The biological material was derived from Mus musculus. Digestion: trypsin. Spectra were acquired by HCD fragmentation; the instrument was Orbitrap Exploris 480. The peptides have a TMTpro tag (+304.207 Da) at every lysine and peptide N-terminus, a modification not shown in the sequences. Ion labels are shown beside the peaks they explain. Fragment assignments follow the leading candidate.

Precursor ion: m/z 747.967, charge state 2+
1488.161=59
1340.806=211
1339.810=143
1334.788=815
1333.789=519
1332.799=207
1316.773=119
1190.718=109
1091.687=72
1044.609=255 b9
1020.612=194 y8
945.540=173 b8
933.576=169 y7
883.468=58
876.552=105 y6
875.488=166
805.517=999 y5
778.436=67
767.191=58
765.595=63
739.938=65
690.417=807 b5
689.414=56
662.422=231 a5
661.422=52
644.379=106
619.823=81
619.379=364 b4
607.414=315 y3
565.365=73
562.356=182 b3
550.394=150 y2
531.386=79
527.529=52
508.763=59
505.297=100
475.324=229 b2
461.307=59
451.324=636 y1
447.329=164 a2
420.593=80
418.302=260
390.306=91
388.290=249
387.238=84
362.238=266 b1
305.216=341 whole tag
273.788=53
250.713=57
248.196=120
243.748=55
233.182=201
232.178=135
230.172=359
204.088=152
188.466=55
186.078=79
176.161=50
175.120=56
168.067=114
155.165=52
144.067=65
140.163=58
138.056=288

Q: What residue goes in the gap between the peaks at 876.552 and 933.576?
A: For a gap of 57.024, the match is glycine (G), with residue mass 57.021.

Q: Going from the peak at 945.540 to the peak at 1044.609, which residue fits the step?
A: The step is 99.069; valine (V) has residue mass 99.068 and matches it.

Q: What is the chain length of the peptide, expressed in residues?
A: It contains 10 residues.

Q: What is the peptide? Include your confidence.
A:
  GISGAPTGVK | 0.99

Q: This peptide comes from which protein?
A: DNA excision repair protein ERCC-6 (Ercc6, F8VPZ5), residues 1310 to 1319.

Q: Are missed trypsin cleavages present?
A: The peptide contains none.

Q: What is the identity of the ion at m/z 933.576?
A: m/z 933.576 is labelled y7, which refers to the last 7 residues (GAPTGVK), charge 1+.